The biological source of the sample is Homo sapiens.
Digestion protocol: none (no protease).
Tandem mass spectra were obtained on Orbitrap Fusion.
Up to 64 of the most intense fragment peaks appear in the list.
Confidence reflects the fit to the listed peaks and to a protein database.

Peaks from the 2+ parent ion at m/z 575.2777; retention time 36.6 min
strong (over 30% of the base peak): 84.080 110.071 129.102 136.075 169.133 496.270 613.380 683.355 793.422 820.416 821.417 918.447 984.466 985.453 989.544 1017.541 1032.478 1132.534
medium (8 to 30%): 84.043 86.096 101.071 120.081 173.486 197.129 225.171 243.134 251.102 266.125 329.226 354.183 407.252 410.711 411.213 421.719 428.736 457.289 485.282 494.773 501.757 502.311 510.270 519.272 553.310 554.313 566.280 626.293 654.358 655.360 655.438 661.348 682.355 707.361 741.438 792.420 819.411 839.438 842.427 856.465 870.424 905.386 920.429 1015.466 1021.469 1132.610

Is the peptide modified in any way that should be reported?
No, nothing to report.

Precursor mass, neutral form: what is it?
Applying (m/z − 1.00728) × 2 yields 1148.541 Da.

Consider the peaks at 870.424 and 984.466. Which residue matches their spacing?
It works out to 114.042, which fits asparagine (N) (residue mass 114.043).

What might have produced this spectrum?
RIHENGYNF
P(correct): 90%
Other possibilities: none

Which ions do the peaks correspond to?
84.043 imm. E-18, 86.096 imm. L/I, 110.071 imm. H, 120.081 imm. F, 136.075 imm. Y, 354.183 b6^2, 407.252 b3, 519.272 b4-17, 707.361 b6, 842.427 a7, 870.424 b7, 984.466 b8
Likely interfering peptide: KTFFHQENV (2+), giving 626.293 y5, 661.348 b5, 918.447 b7, 920.429 y7, 1021.469 y8